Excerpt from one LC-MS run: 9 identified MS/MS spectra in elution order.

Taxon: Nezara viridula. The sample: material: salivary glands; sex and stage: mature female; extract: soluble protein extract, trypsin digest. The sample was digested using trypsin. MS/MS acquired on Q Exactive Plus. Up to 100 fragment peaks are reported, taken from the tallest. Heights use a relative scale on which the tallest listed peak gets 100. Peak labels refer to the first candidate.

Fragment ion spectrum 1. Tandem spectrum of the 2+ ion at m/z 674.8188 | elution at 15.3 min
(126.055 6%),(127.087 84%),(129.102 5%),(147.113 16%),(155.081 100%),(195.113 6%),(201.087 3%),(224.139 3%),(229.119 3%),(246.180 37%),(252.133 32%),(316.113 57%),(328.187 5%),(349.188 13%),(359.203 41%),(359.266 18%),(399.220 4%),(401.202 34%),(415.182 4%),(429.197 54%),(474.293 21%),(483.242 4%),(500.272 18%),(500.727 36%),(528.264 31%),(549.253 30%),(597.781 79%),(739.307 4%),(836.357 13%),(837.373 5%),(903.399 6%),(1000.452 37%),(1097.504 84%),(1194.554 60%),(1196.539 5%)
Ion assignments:
  359.20 y3+
  903.40 y8+
  1000.45 y9+
  500.73 y9++
  1097.50 y10+
  549.25 y10++
  1194.55 y11+
  597.78 y11++
  155.08 b2+
  252.13 b3+
  349.19 b4+
  127.09 a2+
  224.14 a3+
  195.11 internal PP
Interpretation: GPPPPPTAC(+57.02)DPSR
Chance of being right: 90%
Chemical formula: C57H89N17O19S
Mass error: -0.8 ppm
Backbone bonds with an ion: 5 of 12

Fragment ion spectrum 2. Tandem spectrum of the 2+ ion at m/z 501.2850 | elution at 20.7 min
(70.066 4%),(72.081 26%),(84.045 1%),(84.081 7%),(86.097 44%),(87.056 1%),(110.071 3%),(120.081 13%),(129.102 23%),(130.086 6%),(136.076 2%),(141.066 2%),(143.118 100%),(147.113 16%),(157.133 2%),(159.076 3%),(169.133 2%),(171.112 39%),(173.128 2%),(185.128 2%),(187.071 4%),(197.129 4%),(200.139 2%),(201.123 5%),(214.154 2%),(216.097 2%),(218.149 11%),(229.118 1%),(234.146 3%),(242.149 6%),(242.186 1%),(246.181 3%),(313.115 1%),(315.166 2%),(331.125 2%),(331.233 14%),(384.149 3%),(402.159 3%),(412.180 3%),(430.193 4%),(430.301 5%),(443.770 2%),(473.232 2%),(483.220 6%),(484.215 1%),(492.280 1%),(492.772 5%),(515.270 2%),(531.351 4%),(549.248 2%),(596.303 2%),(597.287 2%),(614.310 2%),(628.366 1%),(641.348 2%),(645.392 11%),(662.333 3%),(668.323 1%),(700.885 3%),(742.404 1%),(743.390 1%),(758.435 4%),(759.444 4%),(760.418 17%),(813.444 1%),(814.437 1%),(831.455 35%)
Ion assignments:
  147.11 y1+
  218.15 y2+
  331.23 y3+
  430.30 y4+
  531.35 y5+
  645.39 y6+
  760.42 y7+
  831.46 y8+
  171.11 b2+
  242.15 b3+
  129.10 y1-H2O+
  130.09 y1-NH3+
  200.14 y2-H2O+
  201.12 y2-NH3+
  628.37 y6-NH3+
  742.40 y7-H2O+
  743.39 y7-NH3+
  813.44 y8-H2O+
  143.12 a2+
  214.15 a3+
  492.28 precursor-H2O++
  492.77 precursor-NH3++
  157.13 internal LA-CO
  159.08 internal AD-CO
  185.13 internal LA
  187.07 internal AD
  216.10 internal NT
  313.12 internal DNT-H2O
  315.17 internal NTV
  331.13 internal DNT
  402.16 internal ADNT
  430.19 internal DNTV
  72.08 immonium V
  84.08 immonium K-NH3
  86.10 immonium L/I
  87.06 immonium N
Interpretation: GLADNTVIAK
Chance of being right: 99%
Chemical formula: C43H76N12O15
Mass error: +0.1 ppm
Backbone bonds with an ion: 8 of 9

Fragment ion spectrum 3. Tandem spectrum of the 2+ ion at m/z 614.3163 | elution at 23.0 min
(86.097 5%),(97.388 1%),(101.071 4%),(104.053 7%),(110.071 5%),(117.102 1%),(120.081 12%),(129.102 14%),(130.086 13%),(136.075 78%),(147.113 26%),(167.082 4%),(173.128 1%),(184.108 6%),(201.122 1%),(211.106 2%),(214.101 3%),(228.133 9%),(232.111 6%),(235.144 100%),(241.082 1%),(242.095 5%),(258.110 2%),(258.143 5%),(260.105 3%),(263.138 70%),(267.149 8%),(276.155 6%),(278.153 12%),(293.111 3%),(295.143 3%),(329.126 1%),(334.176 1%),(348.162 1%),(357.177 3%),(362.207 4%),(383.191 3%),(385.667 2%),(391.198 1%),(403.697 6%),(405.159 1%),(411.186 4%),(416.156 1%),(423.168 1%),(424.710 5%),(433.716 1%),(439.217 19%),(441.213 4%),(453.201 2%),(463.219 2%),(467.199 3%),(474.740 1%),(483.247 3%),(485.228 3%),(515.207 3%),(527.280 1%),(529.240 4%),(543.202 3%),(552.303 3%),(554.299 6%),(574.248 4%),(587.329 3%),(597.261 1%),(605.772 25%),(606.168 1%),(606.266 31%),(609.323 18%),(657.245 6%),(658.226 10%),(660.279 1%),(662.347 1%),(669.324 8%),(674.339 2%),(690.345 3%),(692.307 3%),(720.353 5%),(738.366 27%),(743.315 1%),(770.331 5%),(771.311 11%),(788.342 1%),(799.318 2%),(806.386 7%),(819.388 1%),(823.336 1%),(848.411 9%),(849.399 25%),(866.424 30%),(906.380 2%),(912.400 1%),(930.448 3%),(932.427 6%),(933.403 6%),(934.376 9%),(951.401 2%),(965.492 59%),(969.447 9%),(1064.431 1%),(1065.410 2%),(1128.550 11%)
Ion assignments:
  147.11 y1+
  276.16 y2+
  439.22 y3+
  552.30 y4+
  609.32 y5+
  738.37 y6+
  866.42 y7+
  433.72 y7++
  965.49 y8+
  483.25 y8++
  1128.55 y9+
  263.14 b2+
  362.21 b3+
  129.10 y1-H2O+
  130.09 y1-NH3+
  258.14 y2-H2O+
  720.35 y6-H2O+
  848.41 y7-H2O+
  849.40 y7-NH3+
  424.71 y7-H2O++
  474.74 y8-NH3++
  235.14 a2+
  228.13 internal VQ
  258.11 internal QE
  293.11 internal YE
  334.18 internal GIY
  357.18 internal VQE
  391.20 internal YVQ
  463.22 internal EGIY
  86.10 immonium L/I
  101.07 immonium Q
  136.08 immonium Y
Interpretation: VYVQEGIYEK
Chance of being right: 99%
Chemical formula: C57H86N12O18
Mass error: -0.2 ppm
Backbone bonds with an ion: 9 of 9
Looks chimeric with: QMYHDLYMK (2+, m/z 614.78): b2+ 260.11, y2+ 278.15, b3+ 423.17, y3+ 441.21, y4+ 554.30, y5+ 669.32, b6+ 788.34, y6+ 806.39, b7+ 951.40, y7+ 969.45

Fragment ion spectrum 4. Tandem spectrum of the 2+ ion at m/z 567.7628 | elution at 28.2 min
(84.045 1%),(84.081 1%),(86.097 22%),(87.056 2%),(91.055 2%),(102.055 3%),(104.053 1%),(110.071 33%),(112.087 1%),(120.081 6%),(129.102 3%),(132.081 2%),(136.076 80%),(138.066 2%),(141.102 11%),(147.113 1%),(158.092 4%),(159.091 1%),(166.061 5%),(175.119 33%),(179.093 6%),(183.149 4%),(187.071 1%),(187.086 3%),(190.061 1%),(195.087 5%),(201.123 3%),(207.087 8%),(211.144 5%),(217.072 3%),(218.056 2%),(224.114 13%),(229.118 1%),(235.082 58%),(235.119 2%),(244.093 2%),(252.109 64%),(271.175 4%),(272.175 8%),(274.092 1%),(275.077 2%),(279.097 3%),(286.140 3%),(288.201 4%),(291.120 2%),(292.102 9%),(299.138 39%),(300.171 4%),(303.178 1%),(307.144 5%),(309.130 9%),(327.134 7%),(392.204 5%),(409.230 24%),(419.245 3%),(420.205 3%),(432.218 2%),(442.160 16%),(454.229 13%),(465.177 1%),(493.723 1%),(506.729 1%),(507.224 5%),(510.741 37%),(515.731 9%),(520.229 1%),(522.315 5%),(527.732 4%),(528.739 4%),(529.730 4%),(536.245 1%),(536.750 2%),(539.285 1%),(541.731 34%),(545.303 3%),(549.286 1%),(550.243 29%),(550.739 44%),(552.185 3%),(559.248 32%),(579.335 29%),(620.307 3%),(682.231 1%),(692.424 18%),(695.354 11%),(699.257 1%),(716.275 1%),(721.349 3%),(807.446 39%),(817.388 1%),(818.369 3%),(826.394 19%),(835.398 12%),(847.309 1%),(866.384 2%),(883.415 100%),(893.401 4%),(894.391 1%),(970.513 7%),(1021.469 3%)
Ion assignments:
  175.12 y1+
  288.20 y2+
  419.25 y3+
  695.35 y5+
  826.39 y6+
  883.42 y7+
  510.74 y8++
  252.11 b2+
  309.13 b3+
  716.28 b6+
  158.09 y1-NH3+
  271.18 y2-NH3+
  549.29 y4-NH3+
  866.38 y7-NH3+
  235.08 b2-NH3+
  291.12 b3-H2O+
  292.10 b3-NH3+
  552.19 b5-NH3+
  699.26 b6-NH3+
  87.06 a1+
  224.11 a2+
  559.25 precursor-NH3++
  195.09 internal HG
  465.18 internal GMEF
  84.05 immonium E-H2O
  86.10 immonium L/I
  102.06 immonium E
  104.05 immonium M
  110.07 immonium H
  112.09 immonium R-NH3
  120.08 immonium F
Interpretation: NHGMEFMIR
Chance of being right: 99%
Chemical formula: C48H75N15O13S2
Mass error: +0.0 ppm
Backbone bonds with an ion: 7 of 8
Looks chimeric with: YYDLGLPHR (2+, m/z 567.29): b2+ 327.13, y3+ 409.23, b3+ 442.16, y4+ 522.32, y5+ 579.34, y6+ 692.42, y7+ 807.45, y8+ 970.51

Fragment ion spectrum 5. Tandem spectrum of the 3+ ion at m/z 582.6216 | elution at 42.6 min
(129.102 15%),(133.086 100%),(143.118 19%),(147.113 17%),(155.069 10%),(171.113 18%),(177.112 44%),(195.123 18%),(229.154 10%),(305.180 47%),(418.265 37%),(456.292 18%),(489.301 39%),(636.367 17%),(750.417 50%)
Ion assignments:
  147.11 y1+
  305.18 y3+
  418.27 y4+
  489.30 y5+
  636.37 y6+
  750.42 y7+
  171.11 b2+
  129.10 y1-H2O+
  143.12 a2+
Interpretation: VAQSFSNDFNFAISAK
Chance of being right: 90%
Chemical formula: C79H116N20O25
Mass error: +0.5 ppm
Backbone bonds with an ion: 7 of 15

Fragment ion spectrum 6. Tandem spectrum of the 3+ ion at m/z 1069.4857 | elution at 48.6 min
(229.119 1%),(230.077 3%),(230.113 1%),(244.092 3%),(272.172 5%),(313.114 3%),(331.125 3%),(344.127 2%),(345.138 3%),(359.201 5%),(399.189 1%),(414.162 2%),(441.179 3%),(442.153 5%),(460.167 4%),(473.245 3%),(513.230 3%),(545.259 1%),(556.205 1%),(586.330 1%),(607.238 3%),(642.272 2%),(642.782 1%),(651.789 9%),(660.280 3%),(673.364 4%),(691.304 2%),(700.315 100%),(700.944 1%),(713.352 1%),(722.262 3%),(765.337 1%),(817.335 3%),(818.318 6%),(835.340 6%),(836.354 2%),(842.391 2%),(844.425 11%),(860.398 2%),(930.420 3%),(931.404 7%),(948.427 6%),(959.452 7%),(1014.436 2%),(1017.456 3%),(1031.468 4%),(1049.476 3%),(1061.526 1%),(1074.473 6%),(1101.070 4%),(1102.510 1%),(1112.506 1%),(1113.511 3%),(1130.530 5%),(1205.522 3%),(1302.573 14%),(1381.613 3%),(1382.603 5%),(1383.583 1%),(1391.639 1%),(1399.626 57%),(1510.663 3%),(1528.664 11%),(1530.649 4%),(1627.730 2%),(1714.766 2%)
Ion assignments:
  272.17 y2+
  359.20 y3+
  473.25 y4+
  586.33 y5+
  673.36 y6+
  844.43 y8+
  959.45 y9+
  1074.47 y10+
  1205.52 y11+
  1302.57 y12+
  651.79 y12++
  1399.63 y13+
  700.32 y13++
  1528.66 y14+
  1627.73 y15+
  1714.77 y16+
  230.08 b2+
  331.13 b3+
  460.17 b4+
  607.24 b5+
  722.26 b6+
  835.34 b7+
  948.43 b8+
  1049.48 b9+
  1391.64 b12+
  642.78 y12-H2O++
  1381.61 y13-H2O+
  1382.60 y13-NH3+
  691.30 y13-H2O++
  1510.66 y14-H2O+
  313.11 b3-H2O+
  442.15 b4-H2O+
  817.34 b7-H2O+
  818.32 b7-NH3+
  930.42 b8-H2O+
  931.40 b8-NH3+
  1031.47 b9-H2O+
  1130.53 b10-H2O+
  229.12 internal DL
  244.09 internal NE
  344.13 internal PMD
  345.14 internal NTE
  441.18 internal PPMD
  556.21 internal PPMDD
Interpretation: DNTEFDLLTVNETSVEPPMDDGNSLNSPR
Chance of being right: 99%
Chemical formula: C133H208N36O54S
Mass error: -0.1 ppm
Backbone bonds with an ion: 23 of 28

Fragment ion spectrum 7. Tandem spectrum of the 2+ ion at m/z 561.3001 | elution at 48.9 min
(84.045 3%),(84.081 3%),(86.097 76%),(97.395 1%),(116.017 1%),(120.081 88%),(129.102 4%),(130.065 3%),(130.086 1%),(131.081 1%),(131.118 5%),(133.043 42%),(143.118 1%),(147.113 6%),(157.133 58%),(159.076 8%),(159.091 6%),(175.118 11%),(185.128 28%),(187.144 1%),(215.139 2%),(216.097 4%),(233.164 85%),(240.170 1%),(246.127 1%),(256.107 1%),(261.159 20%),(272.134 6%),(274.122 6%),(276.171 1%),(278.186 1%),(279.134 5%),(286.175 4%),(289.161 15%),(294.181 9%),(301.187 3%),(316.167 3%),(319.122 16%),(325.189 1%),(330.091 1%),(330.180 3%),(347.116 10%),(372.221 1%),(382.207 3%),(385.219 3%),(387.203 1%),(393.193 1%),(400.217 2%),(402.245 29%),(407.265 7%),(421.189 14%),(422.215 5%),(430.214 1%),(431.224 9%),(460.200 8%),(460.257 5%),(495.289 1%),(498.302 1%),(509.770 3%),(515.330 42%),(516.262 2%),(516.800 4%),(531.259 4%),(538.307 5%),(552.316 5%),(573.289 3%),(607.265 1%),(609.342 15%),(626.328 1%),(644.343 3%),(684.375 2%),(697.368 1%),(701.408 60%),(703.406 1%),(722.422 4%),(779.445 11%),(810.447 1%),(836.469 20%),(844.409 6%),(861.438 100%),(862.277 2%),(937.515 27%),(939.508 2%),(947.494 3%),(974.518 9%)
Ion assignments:
  175.12 y1+
  289.16 y2+
  402.25 y3+
  515.33 y4+
  701.41 y5+
  861.44 y6+
  431.22 y6++
  974.52 y7+
  261.16 b2+
  421.19 b3+
  607.27 b4+
  272.13 y2-NH3+
  385.22 y3-NH3+
  498.30 y4-NH3+
  684.38 y5-NH3+
  844.41 y6-NH3+
  233.16 a2+
  393.19 a3+
  246.13 internal LC(+57.02)-CO
  274.12 internal LC(+57.02)
  319.12 internal C(+57.02)W-CO
  347.12 internal C(+57.02)W
  460.20 internal LC(+57.02)W
  86.10 immonium L/I
  120.08 immonium F
  133.04 immonium C(cam)
  159.09 immonium W
Interpretation: FLC(+57.02)WLLNR
Chance of being right: 99%
Chemical formula: C53H80N14O11S
Mass error: +0.4 ppm
Backbone bonds with an ion: 7 of 7
Looks chimeric with: ALTGGIAMLFK (2+, m/z 561.32): y1+ 147.11, b2+ 185.13, b3+ 286.18, y2+ 294.18, b5+ 400.22, y3+ 407.27, y4+ 538.31, y5+ 609.34, y6+ 722.42, y7+ 779.45, y8+ 836.47, y9+ 937.52

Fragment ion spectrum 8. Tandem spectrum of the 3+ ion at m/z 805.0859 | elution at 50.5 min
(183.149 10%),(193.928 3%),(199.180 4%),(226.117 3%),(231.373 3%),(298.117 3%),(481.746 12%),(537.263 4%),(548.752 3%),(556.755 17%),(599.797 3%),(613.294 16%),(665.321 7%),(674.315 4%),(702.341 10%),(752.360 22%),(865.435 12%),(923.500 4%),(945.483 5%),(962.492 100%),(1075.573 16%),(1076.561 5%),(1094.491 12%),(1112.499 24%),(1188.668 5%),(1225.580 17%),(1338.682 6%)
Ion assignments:
  537.26 y4+
  665.32 y6+
  752.36 y7+
  865.44 y8+
  962.49 y9+
  481.75 y9++
  1075.57 y10+
  1188.67 y11+
  1112.50 b10+
  556.76 b10++
  1225.58 b11+
  613.29 b11++
  1338.68 b12+
  945.48 y9-NH3+
  298.12 b2-H2O+
  1094.49 b10-H2O+
  226.12 internal PGA
Interpretation: EWVDKNDPGAIIIPLSGAFENK
Chance of being right: 90%
Chemical formula: C110H169N27O34
Mass error: +1.4 ppm
Backbone bonds with an ion: 8 of 21

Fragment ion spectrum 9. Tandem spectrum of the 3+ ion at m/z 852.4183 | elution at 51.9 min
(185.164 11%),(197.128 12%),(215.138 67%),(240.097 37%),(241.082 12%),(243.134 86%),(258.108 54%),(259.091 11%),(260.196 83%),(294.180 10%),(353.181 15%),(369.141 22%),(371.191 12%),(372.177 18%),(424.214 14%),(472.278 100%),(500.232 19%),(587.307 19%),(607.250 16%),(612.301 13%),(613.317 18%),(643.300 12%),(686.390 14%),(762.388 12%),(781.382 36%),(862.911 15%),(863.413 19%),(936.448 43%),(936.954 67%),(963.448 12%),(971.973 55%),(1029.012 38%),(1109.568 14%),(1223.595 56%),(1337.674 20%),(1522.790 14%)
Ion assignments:
  260.20 y2+
  472.28 y4+
  587.31 y5+
  781.38 y7+
  1109.57 y10+
  1223.60 y11+
  612.30 y11++
  1522.79 y13+
  862.91 y15++
  936.45 y16++
  971.97 y17++
  243.13 b2+
  372.18 b3+
  500.23 b4+
  613.32 b5+
  963.45 y17-NH3++
  215.14 a2+
  240.10 internal EQ-H2O
  241.08 internal EE-H2O
  258.11 internal EQ
  259.09 internal EE
  353.18 internal EQL-H2O
  371.19 internal EQL
  863.41 y15++ iso1
  936.95 y16++ iso1
Interpretation: LEEQLAFSDWINTNLGHDPDLK
Chance of being right: 99%
Chemical formula: C114H171N29O38
Mass error: -0.4 ppm
Backbone bonds with an ion: 13 of 21